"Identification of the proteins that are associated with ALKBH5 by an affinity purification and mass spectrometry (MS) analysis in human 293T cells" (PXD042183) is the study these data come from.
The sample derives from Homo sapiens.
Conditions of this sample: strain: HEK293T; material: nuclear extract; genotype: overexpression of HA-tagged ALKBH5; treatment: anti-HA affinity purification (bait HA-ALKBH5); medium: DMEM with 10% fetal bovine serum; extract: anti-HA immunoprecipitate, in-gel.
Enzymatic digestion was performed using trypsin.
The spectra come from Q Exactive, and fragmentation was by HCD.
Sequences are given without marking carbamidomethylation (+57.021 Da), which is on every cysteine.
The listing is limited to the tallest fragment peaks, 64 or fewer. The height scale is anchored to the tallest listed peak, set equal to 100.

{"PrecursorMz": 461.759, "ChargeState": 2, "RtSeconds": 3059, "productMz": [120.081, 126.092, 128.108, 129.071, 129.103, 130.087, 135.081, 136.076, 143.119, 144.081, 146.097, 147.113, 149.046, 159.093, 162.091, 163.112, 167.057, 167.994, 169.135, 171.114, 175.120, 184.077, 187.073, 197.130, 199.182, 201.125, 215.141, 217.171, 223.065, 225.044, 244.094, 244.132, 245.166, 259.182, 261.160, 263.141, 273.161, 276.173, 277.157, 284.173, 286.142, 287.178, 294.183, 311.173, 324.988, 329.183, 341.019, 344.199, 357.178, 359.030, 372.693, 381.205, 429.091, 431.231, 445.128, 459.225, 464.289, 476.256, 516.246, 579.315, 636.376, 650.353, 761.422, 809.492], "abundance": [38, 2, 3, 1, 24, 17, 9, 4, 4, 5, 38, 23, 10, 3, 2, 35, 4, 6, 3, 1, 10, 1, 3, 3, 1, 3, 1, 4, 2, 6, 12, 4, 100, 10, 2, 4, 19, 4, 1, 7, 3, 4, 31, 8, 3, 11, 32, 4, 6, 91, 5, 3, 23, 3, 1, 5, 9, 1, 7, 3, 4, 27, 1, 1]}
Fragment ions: 147.113 = y1, 294.183 = y2, 464.289 = y4, 579.315 = y5, 650.353 = y6, 273.161 = b2, 344.199 = b3, 459.225 = b4, 516.246 = b5, 129.103 = y1-H2O, 130.087 = y1-NH3, 276.173 = y2-H2O, 277.157 = y2-NH3, 146.097 = a1, 245.166 = a2, 431.231 = a4, 143.119 = VA-CO internal, 171.114 = VA internal, 187.073 = AD internal, 244.094 = ADG internal, 261.160 = IF internal, 286.142 = VAD internal, 357.178 = ADGI internal, 120.081 = imm. F
Peptide: (+26.02)-FVADGIFK
Match confidence: 0.90
Monoisotopic mass: 921.4960 Da
Share of listed intensity explained: 54%
Bonds covered: 6 of 7
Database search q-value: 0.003
Protein: Small ribosomal subunit protein uS3 (RPS3, P23396)
Protein positions: 11-18
Order not fixed by the main ion series: F1-V2